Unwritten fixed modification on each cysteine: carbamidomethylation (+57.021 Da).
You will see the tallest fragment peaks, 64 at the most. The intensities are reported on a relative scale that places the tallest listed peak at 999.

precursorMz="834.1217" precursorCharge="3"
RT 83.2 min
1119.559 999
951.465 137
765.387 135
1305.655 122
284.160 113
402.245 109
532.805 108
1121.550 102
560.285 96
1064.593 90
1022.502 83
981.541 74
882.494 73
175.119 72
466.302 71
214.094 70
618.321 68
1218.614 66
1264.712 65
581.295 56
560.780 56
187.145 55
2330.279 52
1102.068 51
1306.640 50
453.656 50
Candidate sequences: {"ELKLPVSDVTISVPAWFTDVQR": "probable"}
Mods: none
Elemental formula: C115H182N28O34
Precursor mass error: +2.4 ppm
Protein's organism: Aspergillus brasiliensis
Measured neutral mass: 2499.343 Da
Order taken from the database: E1-D8, V9-I11, T18-D19, V20-Q21
Annotated peaks:
1119.559 999 = y9
951.465 137 = y7
765.387 135 = y6
1305.655 122 = y11
284.160 113 = internal-PVS
402.245 109 = y3
532.805 108 = b10-H2O++
1121.550 102 = ?
560.285 96 = y9++
1064.593 90 = b10-H2O
1022.502 83 = y8
981.541 74 = ?
882.494 73 = b8
175.119 72 = y1
466.302 71 = b4-H2O
214.094 70 = ?
618.321 68 = y5
1218.614 66 = y10
1264.712 65 = b12-H2O
581.295 56 = ?
560.780 56 = ?
187.145 55 = ?
2330.279 52 = ?
1102.068 51 = ?
1306.640 50 = ?
453.656 50 = ?

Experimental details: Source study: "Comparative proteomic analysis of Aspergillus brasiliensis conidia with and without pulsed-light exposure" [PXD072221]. Derived from Aspergillus brasiliensis CBS 101740. The proteins were cleaved with trypsin. Data acquired on Q Exactive HF.